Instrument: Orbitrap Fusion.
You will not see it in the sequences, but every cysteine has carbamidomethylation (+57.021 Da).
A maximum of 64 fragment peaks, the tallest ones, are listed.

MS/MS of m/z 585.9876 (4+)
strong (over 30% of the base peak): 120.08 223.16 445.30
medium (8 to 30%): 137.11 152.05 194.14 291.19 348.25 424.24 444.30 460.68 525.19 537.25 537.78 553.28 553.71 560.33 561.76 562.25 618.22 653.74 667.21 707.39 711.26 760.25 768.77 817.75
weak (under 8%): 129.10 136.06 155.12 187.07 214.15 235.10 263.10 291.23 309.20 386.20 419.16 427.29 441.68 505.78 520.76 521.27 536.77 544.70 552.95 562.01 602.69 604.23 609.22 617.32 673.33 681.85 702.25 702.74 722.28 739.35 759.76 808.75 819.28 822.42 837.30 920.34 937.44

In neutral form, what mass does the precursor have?
2339.921 Da, which is the difference m/z − 1.00728 multiplied by 4.

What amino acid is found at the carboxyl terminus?
Lysine (K)

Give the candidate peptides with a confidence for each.
1) ER(+10)EHCDT(ph)EGEADDFDPGK(+8)K(+8) - secure, 99%

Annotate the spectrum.
120.08: imm(F), 137.11: y1-H2O, 155.12: y1, 187.07: internal EG, 194.14: internal GK(+8), 223.16: y4 2+, 235.10: internal DF-CO, 263.10: internal DF, 291.19: internal PGK(+8), 291.23: y2, 348.25: y3, 419.16: b6 2+, 427.29: y4-H2O, 445.30: y4, 460.68: b7-H3PO4 2+, 525.19: b8-H3PO4 2+, 553.71: b9-H3PO4 2+, 560.33: y5, 562.25: b4, 602.69: b9 2+, 618.22: b10-H3PO4 2+, 653.74: b11-H3PO4 2+, 667.21: b10 2+, 702.74: b11 2+, 707.39: y6, 711.26: b12-H3PO4 2+, 722.28: b5, 760.25: b12 2+, 768.77: b13-H3PO4 2+, 808.75: b13-H2O 2+, 817.75: b13 2+, 819.28: b6-H2O, 822.42: y7, 837.30: b6, 920.34: b7-H3PO4, 937.44: y8